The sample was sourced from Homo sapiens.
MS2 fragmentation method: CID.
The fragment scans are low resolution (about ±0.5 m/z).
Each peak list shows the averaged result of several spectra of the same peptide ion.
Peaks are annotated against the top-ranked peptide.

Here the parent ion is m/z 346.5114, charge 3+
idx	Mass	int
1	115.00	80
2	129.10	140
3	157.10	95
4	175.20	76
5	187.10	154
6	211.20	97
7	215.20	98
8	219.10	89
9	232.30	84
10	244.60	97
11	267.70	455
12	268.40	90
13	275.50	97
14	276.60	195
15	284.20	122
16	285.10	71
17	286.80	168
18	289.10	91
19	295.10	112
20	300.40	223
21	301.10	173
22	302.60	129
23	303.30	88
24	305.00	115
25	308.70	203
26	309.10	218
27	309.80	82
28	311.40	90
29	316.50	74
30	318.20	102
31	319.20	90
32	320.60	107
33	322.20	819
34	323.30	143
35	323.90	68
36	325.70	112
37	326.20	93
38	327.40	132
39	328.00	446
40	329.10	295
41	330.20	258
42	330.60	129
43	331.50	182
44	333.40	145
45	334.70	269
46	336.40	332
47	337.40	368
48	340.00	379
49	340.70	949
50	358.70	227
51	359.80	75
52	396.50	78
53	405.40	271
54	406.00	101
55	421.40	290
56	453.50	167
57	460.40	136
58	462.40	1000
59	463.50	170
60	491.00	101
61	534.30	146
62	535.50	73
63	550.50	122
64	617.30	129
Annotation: y1 +R (175.20) | y2 +F (322.20) | y3 +V (421.40) | y5++ +KE (340.00) | y6++ +M (405.40) | y7++ +N (462.40) | y8++ +G (491.00) | y8+++ (328.00) | b2 +GG (115.00) | b5++ +NMK (244.60) | b6 +E (617.30) | b6++ (309.10) | b7++ +V (358.70) | precursor-H2O+++ (340.70)
Assignment: GGNMKEVFR - 0.99
Modifications: none
Calculated monoisotopic mass: 1036.5124 Da
Bond coverage: 8 of 8
Species: Homo sapiens
Order not shown by the fragments: none